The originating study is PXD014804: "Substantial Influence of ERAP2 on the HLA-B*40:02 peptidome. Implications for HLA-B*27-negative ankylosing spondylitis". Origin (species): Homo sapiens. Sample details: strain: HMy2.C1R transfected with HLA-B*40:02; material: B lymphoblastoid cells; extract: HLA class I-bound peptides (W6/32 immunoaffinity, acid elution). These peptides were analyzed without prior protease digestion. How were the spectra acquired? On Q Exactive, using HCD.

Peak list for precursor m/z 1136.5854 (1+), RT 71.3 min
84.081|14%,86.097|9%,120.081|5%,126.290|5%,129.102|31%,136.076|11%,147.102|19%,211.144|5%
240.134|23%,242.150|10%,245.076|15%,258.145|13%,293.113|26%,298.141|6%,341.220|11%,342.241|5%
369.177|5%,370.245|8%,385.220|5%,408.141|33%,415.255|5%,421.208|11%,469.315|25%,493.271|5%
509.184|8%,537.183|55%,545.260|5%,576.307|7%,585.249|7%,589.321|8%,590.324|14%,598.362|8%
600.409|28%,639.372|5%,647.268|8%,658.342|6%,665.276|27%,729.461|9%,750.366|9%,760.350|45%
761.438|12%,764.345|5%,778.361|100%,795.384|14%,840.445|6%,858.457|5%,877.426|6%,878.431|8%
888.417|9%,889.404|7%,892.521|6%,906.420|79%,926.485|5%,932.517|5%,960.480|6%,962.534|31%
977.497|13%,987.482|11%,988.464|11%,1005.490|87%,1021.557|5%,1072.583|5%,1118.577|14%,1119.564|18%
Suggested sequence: DEYEKLQVL
Assignment confidence: 0.99
Chemical formula: C51H81N11O18; Precursor error: +1.8 ppm; Intensity explained: 73%; Backbone bonds with an ion: 8 of 8; From protein: Cytoplasmic dynein 1 heavy chain 1 (DYNC1H1, Q14204); Residues: 425-433; Taxon: Homo sapiens; Observed mass: 1135.578 Da
What each peak is:
  84.081 immonium K-NH3
  86.097 immonium L/I
  136.076 immonium Y
  240.134 int EK-H2O
  242.150 int LQ
  245.076 b(2)
  258.145 int EK
  293.113 int EY
  341.220 y(3)-H2O
  370.245 int KLQ
  408.141 b(3)
  421.208 int YEK
  469.315 int KLQV
  537.183 b(4)
  600.409 y(5)
  647.268 b(5)-H2O
  665.276 b(5)
  750.366 a(6)
  760.350 b(6)-H2O
  778.361 b(6)
  878.431 a(7)
  888.417 b(7)-H2O
  892.521 y(7)
  906.420 b(7)
  977.497 a(8)
  987.482 b(8)-H2O
  988.464 b(8)-NH3
  1005.490 b(8)
  1021.557 y(8)
  1118.577 precursor-H2O
  1119.564 precursor-NH3